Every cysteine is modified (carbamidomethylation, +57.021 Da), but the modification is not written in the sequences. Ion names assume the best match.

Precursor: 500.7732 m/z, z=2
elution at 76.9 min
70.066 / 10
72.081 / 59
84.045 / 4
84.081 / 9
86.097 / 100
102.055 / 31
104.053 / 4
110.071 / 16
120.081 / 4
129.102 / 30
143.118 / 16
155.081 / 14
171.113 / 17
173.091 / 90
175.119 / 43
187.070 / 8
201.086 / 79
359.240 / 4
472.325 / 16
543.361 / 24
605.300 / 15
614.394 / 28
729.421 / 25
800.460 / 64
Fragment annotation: 84.045 = imm. E-H2O; 86.097 = imm. L/I; 102.055 = imm. E; 173.091 = a2; 175.119 = y1; 187.070 = AD internal; 201.086 = b2; 359.240 = y3; 472.325 = y4; 543.361 = y5; 614.394 = y6; 729.421 = y7; 800.460 = y8
Match: AEADAALIAR
How sure: secure, 99%
Error: -3.1 ppm | Intensity explained: 73% | Bond coverage: 7 of 9 | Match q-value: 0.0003 | Stretches of unproven order: A1-E2, I8-A9

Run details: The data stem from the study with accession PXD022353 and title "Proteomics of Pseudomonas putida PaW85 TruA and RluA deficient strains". Organism: Pseudomonas putida KT2440. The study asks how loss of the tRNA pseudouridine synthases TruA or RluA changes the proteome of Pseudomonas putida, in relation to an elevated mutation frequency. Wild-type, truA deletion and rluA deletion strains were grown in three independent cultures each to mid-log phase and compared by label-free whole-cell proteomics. The protease used was trypsin. Instrument for these spectra: LTQ Orbitrap XL.